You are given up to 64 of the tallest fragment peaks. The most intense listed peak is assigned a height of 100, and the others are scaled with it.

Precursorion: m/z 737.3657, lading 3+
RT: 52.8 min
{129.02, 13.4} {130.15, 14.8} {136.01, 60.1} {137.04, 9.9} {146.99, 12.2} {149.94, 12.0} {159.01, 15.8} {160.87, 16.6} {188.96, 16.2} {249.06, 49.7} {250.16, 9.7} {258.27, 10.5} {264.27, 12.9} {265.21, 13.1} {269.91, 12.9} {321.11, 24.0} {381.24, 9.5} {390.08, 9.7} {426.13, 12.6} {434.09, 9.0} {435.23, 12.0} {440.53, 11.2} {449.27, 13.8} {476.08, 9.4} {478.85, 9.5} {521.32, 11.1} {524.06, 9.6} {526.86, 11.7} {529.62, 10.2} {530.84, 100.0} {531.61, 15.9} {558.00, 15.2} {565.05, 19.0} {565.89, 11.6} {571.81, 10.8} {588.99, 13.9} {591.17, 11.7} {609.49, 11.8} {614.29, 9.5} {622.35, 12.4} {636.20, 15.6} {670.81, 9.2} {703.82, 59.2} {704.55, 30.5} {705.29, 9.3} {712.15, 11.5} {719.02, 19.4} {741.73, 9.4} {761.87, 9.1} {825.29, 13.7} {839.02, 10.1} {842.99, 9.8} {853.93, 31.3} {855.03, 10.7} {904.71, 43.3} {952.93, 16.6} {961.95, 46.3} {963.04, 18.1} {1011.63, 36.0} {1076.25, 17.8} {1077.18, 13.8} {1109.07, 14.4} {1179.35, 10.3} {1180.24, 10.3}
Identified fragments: 264.27 [y5 2+], 712.15 [y13 2+], 761.87 [y14 2+], 825.29 [y15 2+], 853.93 [y16 2+], 904.71 [y17 2+], 961.95 [y18 2+], 1011.63 [y19 2+], 703.82 [y20 3+], 188.96 [b2], 565.05 [b11 2+]
Likeliest peptide: TSVDTGQVSRPENPSQPASPR
Match confidence: 99%
Next best: none
PTMs: none | Theoretical neutral mass: 2209.0723 Da | Precursor error: +1.3 ppm | Matched intensity: 26% | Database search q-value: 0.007 | From protein: PDZ domain-containing protein 2 (PDZD2, O15018) | Organism: Homo sapiens | Observed mass: 2209.075 Da

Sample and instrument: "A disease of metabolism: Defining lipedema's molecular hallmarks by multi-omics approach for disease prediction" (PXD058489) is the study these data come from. The sample is from Homo sapiens. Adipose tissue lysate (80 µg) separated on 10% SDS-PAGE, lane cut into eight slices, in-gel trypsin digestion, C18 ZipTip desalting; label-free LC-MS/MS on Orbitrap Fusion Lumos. Recorded for this sample: run type: fraction series; material: subcutaneous adipose tissue; fraction: gel slice 1. Digestion of the proteins employed trypsin. Spectra from Orbitrap Fusion Lumos. Fragments were measured at unit resolution, so match them within 0.5 m/z.